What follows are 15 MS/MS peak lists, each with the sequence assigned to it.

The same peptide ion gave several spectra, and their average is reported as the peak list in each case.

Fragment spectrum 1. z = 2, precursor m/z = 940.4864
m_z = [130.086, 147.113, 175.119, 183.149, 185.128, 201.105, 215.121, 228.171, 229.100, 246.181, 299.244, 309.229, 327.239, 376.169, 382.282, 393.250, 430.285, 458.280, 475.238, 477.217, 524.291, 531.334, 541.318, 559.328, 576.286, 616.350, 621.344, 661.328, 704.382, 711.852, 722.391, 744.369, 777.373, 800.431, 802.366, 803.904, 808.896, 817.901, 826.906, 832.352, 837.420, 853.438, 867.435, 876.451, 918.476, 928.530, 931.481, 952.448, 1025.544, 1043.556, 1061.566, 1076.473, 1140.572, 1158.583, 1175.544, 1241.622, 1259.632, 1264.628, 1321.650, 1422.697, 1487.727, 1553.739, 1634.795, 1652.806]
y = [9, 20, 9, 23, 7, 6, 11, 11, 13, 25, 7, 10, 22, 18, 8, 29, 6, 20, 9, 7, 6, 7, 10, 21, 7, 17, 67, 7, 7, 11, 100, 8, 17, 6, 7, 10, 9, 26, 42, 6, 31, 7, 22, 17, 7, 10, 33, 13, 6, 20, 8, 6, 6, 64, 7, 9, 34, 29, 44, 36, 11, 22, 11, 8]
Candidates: {"KVVMTGPSKDN(deam)TPMFVK": "99%"}
Fragment matches: y1-NH3 130.086; y1 147.113; int(PM-CO) 201.105; b2 228.171; int(PM) 229.100; y2 246.181; a3 299.244; b3-H2O 309.229; b3 327.239; int(PMF) 376.169; y3 393.250; a4 430.285; b4 458.280; int(PMFV) 475.238; int(TPMF) 477.217; y4 524.291; a5 531.334; b5-H2O 541.318; b5 559.328; b6 616.350; y5 621.344; y12++ 661.328; y6-H2O 704.382; y13++ 711.852; y6 722.391; b14++ 744.369; y14++ 777.373; b8 800.431; b15-H2O++ 808.896; b15++ 817.901; y15++ 826.906; y7 837.420; b16++ 867.435; b9 928.530; precursor-H2O++ 931.481; y8 952.448; b10-H2O 1025.544; b10 1043.556; b11-H2O 1140.572; b11 1158.583; b12-H2O 1241.622; b12 1259.632; y11 1264.628; y12 1321.650; y13 1422.697; b14 1487.727; y14 1553.739; b15 1634.795; y15 1652.806

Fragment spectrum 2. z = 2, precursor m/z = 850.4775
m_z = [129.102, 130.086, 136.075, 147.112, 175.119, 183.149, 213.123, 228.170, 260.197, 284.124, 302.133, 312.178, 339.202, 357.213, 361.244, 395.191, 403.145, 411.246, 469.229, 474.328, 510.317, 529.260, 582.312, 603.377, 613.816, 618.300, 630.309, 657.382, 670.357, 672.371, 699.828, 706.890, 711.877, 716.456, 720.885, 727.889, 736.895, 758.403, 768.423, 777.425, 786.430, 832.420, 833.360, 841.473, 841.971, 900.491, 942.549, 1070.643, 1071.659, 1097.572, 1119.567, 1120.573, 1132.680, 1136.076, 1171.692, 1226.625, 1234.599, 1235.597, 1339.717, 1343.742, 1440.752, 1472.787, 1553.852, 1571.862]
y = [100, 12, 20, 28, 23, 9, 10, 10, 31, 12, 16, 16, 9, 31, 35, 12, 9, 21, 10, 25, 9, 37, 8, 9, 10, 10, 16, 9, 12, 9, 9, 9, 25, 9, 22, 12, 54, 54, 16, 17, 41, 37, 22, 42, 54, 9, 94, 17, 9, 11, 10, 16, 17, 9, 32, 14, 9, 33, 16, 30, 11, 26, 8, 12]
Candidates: {"KVEGDTKPELELTLK": "99%"}
Fragment matches: y1-H2O 129.102; y1-NH3 130.086; y1 147.112; b2 228.170; y2 260.197; b3-H2O 339.202; b3 357.213; y3 361.244; int(EGDT) 403.145; int(PELE) 469.229; y4 474.328; b5 529.260; int(PELEL) 582.312; y5 603.377; b11++ 613.816; b6 630.309; b12++ 670.357; y12++ 672.371; b13-H2O++ 711.877; y6 716.456; b13++ 720.885; y13-H2O++ 727.889; y13++ 736.895; b7 758.403; b14-H2O++ 768.423; b14++ 777.425; y14++ 786.430; precursor-H2O++ 841.473; precursor-NH3++ 841.971; y8 942.549; y9 1070.643; y9 iso1 1071.659; b10 1097.572; y10 1171.692; b11 1226.625; b12 1339.717; y12 1343.742; b13 1440.752; y13 1472.787; b14 1553.852; y14 1571.862

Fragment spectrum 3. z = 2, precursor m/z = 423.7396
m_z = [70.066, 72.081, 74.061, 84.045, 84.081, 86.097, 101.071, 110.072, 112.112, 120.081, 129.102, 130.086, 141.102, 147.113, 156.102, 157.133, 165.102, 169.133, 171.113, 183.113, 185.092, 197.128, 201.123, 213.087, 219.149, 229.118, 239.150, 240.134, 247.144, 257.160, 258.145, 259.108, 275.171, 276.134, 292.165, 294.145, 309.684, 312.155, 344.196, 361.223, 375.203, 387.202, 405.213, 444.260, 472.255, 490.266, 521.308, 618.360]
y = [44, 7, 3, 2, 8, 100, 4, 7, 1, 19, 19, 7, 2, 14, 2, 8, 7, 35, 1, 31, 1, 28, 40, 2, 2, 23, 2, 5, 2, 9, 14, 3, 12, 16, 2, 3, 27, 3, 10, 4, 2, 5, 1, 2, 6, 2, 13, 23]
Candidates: {"LDPVFQK": "98%"}
Fragment matches: imm P 70.066; imm V 72.081; imm Q-NH3 84.045; imm K-NH3 84.081; imm L/I 86.097; imm Q 101.071; imm F 120.081; y1-H2O 129.102; y1-NH3 130.086; y1 147.113; int(PV-CO) 169.133; int(DP-CO) 185.092; int(PV) 197.128; a2 201.123; int(DP) 213.087; int(VF-CO) 219.149; b2 229.118; int(VF) 247.144; y2-H2O 257.160; y2-NH3 258.145; y2 275.171; int(FQ) 276.134; y5++ 309.684; int(DPV) 312.155; int(PVF) 344.196; int(VFQ) 375.203; y3-NH3 405.213; int(PVFQ) 472.255; y4 521.308; y5 618.360

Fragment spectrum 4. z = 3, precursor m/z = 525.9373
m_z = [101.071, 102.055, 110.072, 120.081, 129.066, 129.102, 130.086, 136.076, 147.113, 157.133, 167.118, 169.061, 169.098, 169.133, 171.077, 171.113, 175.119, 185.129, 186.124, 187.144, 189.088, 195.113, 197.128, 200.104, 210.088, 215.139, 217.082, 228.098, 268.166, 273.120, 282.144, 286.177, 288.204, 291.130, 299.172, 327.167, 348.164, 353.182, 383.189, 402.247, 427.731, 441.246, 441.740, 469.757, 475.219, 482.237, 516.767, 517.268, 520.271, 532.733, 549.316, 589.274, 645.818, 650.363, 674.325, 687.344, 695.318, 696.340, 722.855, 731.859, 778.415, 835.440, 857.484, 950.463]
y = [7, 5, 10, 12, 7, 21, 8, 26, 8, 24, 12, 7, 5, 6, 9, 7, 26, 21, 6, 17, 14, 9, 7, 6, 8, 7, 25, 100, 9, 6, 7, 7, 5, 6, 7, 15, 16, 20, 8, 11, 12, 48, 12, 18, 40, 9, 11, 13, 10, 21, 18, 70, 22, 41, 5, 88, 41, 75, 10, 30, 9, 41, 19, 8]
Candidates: {"LATIIDGEEDSTRR": "99%"}
Fragment matches: imm E 102.055; a2 157.133; b2-H2O 167.118; y1 175.119; b2 185.129; b3-H2O 268.166; b3 286.177; y8++ 475.219; y9++ 532.733; y10++ 589.274; y11++ 645.818; y12++ 696.340; y13-H2O++ 722.855; y13++ 731.859

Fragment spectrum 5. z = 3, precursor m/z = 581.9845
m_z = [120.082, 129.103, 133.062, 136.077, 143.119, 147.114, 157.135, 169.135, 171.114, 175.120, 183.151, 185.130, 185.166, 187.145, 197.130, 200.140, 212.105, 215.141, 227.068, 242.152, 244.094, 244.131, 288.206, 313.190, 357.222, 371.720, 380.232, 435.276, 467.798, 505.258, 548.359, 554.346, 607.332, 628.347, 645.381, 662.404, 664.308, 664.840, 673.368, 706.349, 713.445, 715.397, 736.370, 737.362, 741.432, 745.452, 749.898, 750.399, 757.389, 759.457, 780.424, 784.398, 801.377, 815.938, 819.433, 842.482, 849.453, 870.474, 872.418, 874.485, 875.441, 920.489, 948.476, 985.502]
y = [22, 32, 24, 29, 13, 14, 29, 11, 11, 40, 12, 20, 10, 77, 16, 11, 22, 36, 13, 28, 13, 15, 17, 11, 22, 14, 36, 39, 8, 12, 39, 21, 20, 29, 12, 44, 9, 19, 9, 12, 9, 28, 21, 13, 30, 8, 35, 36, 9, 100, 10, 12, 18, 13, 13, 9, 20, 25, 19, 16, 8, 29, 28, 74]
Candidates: {"LAERGTLEDPNLFIR": "99%"}
Fragment matches: imm F 120.082; a2 157.135; y1 175.120; b2 185.130; int(TL-CO) 187.145; int(TL-H2O) 197.130; int(PN) 212.105; int(TL) 215.141; y2 288.206; y6-NH3++ 371.720; y6++ 380.232; y3 435.276; y4 548.359; b6 628.347; y5-NH3 645.381; y5 662.404; a7 713.445; b7 741.432; y6 759.457; y13++ 780.424; y14++ 815.938; a8 842.482; b8 870.474; y7 874.485; b9 985.502

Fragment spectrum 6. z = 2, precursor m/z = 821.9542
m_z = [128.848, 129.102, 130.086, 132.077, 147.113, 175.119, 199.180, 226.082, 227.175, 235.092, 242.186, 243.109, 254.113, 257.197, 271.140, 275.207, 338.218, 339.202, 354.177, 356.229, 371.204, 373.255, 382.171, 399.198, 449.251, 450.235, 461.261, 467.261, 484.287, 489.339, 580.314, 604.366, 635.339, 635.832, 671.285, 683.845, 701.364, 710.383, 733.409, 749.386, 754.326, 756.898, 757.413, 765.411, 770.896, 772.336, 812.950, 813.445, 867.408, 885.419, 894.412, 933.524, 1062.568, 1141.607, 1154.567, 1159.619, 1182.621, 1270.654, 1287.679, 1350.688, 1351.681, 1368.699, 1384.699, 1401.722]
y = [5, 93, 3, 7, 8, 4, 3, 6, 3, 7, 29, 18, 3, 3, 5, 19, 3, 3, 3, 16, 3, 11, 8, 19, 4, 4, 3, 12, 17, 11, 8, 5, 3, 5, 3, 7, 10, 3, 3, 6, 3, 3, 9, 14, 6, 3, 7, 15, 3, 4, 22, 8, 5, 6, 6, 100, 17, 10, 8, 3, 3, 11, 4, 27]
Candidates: {"LKNQPELSEDTIKK": "99%"}
Fragment matches: y1-H2O 129.102; y1-NH3 130.086; y1 147.113; b2 242.186; int(NQ) 243.109; y2-H2O 257.197; y2 275.207; b3-H2O 338.218; b3-NH3 339.202; b3 356.229; int(KNQ) 371.204; y8++ 467.261; b4 484.287; y4 489.339; y10++ 580.314; y5 604.366; y11-H2O++ 635.339; y11-NH3++ 635.832; int(PELSED) 671.285; y12++ 701.364; b6 710.383; y6 733.409; y13-NH3++ 756.898; y13++ 765.411; precursor-H2O++ 812.950; precursor-NH3++ 813.445; y8 933.524; y9 1062.568; y10-H2O 1141.607; b10 1154.567; y10 1159.619; y11-NH3 1270.654; y11 1287.679; b12-H2O 1350.688; b12-NH3 1351.681; b12 1368.699; y12-NH3 1384.699; y12 1401.722

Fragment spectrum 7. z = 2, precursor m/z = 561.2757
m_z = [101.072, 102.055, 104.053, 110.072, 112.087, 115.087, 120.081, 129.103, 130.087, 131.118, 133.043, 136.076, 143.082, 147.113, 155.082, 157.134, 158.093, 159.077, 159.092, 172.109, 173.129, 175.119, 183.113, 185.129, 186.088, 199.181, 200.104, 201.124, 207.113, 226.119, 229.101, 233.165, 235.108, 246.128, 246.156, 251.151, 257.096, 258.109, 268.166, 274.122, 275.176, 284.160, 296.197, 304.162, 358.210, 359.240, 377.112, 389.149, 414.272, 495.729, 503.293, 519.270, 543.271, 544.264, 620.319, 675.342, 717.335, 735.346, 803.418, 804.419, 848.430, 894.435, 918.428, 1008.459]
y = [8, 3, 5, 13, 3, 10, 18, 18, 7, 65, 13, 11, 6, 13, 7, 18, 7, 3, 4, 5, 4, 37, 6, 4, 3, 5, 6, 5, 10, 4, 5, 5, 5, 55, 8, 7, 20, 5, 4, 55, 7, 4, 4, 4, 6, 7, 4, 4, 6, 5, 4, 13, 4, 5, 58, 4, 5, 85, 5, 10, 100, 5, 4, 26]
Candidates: {"LC(cam)IDTC(cam)IAR": "99%"}
Fragment matches: imm R-NH3 112.087; imm C(cam) 133.043; int(IA-CO) 157.134; y1-NH3 158.093; y1 175.119; int(IA) 185.129; a2 246.128; y2 246.156; b2 274.122; y3 359.240; int(DTC(cam)) 377.112; int(C(cam)ID) 389.149; y8-H2O++ 495.729; y4 519.270; y5 620.319; y6-H2O 717.335; y6 735.346; y7 848.430; y8 1008.459

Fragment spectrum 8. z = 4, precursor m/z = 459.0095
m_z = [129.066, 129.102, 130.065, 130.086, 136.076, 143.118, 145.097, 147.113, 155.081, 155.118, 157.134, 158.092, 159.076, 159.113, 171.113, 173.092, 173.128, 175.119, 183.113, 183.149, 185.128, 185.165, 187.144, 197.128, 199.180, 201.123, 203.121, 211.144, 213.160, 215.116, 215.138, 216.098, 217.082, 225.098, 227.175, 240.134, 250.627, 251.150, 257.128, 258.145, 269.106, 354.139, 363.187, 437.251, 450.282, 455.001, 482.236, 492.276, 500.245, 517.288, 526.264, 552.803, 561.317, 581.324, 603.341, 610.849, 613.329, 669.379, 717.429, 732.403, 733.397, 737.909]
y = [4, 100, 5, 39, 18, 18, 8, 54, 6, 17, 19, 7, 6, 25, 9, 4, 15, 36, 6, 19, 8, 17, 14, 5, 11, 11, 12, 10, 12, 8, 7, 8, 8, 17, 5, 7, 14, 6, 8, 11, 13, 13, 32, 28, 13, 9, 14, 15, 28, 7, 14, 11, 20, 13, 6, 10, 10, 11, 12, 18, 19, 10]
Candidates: {"KVMHGDRIIAVIHSEK": "90%"}
Fragment matches: y1-H2O 129.102; y1-NH3 130.086; y1 147.113; y3-H2O++ 173.092; b2-NH3 211.144; y4++ 250.627; y2-H2O 258.145; int(HSE) 354.139; y3 363.187; int(VIHS) 437.251; y4-H2O 482.236; y13+++ 492.276; y4 500.245; b9-NH3++ 517.288; b10-NH3++ 552.803; b10++ 561.317; b11++ 610.849; y5 613.329; y12++ 669.379; y13++ 737.909

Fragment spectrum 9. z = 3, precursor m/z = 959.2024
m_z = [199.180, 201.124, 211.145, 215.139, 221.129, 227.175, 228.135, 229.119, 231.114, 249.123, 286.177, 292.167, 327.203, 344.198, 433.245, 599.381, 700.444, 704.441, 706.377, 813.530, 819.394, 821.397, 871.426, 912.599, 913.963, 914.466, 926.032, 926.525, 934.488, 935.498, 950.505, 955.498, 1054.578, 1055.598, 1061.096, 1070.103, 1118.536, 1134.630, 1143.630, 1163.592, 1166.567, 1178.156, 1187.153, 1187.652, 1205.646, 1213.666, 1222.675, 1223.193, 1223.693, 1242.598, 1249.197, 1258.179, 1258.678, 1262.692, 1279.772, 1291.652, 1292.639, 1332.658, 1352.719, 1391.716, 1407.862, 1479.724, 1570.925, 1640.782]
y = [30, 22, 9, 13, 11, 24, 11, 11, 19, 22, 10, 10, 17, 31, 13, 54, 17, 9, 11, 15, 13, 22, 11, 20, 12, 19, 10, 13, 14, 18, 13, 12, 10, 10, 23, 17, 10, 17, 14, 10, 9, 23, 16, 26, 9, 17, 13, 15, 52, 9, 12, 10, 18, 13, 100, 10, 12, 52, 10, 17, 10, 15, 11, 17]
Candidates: {"LLEQTLAWAQQKLEPANTLQPILEK": "90%"}
Fragment matches: a2 199.180; b2 227.175; y5 599.381; b8 955.498; y9 1055.598; b21++ 1187.652; y11-H2O 1205.646; y11 1223.693; y12 1352.719

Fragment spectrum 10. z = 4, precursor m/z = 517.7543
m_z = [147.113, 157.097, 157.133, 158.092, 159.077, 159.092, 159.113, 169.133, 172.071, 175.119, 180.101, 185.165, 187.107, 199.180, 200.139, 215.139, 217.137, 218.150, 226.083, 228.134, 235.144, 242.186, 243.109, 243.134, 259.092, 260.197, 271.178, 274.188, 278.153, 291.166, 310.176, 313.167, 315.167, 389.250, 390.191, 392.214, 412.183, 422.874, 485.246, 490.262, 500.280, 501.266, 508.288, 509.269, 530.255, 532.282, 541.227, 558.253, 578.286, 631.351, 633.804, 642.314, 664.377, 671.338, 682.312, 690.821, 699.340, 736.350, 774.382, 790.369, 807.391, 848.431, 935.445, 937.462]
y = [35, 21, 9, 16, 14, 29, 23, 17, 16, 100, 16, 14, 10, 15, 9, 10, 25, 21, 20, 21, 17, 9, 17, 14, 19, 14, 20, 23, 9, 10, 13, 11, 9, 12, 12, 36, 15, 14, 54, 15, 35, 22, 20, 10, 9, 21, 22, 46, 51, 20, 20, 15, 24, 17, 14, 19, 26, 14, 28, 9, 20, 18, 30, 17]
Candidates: {"KGENEINQWADRHSVER": "99%"}
Fragment matches: imm W 159.092; y1 175.119; b3 315.167; y6++ 392.214; b4-NH3 412.183; y8++ 485.246; y4 490.262; a5 530.255; b5-NH3 541.227; b5 558.253; y9++ 578.286; y10-NH3++ 633.804; y10++ 642.314; b6 671.338; y11-NH3++ 690.821; y11++ 699.340

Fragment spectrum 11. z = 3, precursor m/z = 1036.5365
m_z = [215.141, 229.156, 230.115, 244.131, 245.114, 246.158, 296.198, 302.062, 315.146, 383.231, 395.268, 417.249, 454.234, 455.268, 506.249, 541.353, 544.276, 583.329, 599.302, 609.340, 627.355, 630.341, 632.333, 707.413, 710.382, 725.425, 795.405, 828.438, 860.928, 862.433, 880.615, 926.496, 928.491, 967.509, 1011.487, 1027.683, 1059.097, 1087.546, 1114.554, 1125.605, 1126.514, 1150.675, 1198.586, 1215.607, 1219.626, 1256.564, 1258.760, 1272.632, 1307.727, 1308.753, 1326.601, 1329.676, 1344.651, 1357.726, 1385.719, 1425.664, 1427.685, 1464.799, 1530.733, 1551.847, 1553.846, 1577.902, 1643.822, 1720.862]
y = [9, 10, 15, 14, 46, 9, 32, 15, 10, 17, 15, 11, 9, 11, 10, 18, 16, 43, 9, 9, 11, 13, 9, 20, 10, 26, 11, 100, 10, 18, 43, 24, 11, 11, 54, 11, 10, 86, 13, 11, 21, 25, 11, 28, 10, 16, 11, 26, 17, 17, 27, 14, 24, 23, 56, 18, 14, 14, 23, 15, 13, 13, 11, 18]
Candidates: {"KLWLPAGVEGVWQLWEQPQNTTEREL": "90%"}
Fragment matches: y3 417.249; int(PAGVE) 454.234; b4 541.353; y9++ 544.276; y10-H2O++ 599.302; y7 862.433; y9 1087.546; b11 1150.675; y10-NH3 1198.586; y10 1215.607; y11 1344.651; b13 1464.799; y12 1530.733; b14 1577.902; y13 1643.822

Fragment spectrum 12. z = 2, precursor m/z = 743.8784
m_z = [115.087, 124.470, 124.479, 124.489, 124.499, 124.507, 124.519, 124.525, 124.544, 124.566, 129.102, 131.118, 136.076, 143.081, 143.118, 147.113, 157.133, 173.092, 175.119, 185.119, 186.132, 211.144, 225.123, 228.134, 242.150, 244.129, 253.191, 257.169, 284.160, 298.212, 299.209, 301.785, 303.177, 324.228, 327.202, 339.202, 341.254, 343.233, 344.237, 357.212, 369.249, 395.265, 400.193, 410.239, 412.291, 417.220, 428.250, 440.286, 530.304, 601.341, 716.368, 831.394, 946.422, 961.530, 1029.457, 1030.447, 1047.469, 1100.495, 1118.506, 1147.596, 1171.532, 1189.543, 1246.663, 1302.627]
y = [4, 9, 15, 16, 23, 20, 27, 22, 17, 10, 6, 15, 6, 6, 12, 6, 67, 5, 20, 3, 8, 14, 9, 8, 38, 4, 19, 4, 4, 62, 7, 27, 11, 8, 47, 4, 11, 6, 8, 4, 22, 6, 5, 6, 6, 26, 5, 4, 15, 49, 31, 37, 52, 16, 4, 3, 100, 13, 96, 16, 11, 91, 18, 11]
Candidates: {"LAIAATDDDALNQR": "99%"}
Fragment matches: int(AA-CO) 115.087; int(AA) 143.081; a2 157.133; int(AT) 173.092; y1 175.119; int(LN) 228.134; int(AAT) 244.129; b3 298.212; y2 303.177; int(AIAA) 327.202; a4 341.254; int(IAAT) 357.212; b4 369.249; y3-NH3 400.193; a5 412.291; y3 417.220; b5 440.286; y4 530.304; y5 601.341; y6 716.368; y7 831.394; y8 946.422; y9-H2O 1029.457; y9-NH3 1030.447; y9 1047.469; y10-H2O 1100.495; y10 1118.506; y11-H2O 1171.532; y11 1189.543; y12 1302.627

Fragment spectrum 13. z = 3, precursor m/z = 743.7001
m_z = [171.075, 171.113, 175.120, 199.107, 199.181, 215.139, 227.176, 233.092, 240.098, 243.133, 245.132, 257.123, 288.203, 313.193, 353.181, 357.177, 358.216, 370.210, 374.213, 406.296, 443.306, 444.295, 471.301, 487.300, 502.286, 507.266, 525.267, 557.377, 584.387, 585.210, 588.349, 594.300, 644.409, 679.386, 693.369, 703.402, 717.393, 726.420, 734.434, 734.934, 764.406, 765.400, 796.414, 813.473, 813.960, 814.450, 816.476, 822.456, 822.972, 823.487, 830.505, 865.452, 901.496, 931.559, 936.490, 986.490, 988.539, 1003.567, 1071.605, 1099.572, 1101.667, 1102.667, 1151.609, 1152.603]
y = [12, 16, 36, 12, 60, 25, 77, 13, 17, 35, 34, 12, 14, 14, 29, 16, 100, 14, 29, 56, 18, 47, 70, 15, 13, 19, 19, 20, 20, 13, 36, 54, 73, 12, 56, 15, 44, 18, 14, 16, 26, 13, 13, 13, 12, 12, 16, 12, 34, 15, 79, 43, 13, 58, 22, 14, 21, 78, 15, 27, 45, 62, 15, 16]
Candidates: {"LELDNLMETAYATAVSANFR": "90%"}
Fragment matches: y1 175.120; a2 215.139; b2 243.133; y4 507.266; y5 594.300; y6 693.369; y7 764.406; y7 iso1 765.400; y8 865.452; y9 936.490

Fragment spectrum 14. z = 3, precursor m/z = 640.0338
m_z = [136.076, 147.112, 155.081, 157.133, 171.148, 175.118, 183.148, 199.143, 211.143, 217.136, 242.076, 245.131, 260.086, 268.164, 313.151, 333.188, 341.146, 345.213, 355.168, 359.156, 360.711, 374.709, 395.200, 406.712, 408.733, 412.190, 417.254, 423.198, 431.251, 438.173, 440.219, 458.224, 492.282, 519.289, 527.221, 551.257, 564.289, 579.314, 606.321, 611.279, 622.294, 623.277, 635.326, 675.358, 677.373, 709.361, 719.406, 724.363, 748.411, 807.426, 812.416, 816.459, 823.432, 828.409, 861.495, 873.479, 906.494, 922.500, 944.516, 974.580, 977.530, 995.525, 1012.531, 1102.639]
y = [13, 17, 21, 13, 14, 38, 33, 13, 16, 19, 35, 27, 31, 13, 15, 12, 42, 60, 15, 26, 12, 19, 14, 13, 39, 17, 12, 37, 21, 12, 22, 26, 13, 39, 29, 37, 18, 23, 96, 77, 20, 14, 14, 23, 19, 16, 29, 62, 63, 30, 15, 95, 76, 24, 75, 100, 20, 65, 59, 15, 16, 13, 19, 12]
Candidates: {"LGHQQIALLAGPLSSVSAR": "99%"}
Fragment matches: y1 175.118; int(GPL) 268.164; y3 333.188; b7++ 374.709; y8++ 408.733; b8++ 431.251; y5 519.289; b5 564.289; y6 606.321; b6 677.373; y7 719.406; b7 748.411; y8 816.459; b8 861.495; y9 873.479; y10 944.516; b9 974.580; b11 1102.639

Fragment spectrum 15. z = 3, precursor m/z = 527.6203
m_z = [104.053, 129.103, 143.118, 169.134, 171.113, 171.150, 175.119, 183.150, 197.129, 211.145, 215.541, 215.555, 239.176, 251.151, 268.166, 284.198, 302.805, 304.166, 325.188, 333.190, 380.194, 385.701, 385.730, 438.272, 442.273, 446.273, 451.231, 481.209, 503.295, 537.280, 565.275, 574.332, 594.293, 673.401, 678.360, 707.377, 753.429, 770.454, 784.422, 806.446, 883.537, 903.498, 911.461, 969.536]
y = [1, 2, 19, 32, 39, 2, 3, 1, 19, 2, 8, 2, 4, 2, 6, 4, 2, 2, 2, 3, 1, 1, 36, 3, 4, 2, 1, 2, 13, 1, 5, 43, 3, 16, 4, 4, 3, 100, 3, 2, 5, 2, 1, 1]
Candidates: {"LHEANIPVILC(cam)SSK": "90%"}
Fragment matches: y1-H2O 129.103; b2 251.151; b3 380.194; b4 451.231; y4 481.209; a5 537.280; b5 565.275; y5 594.293; b6 678.360; y6 707.377; y7 806.446; y8 903.498

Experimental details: Material from Escherichia coli was analysed. Precursor fragmentation: HCD.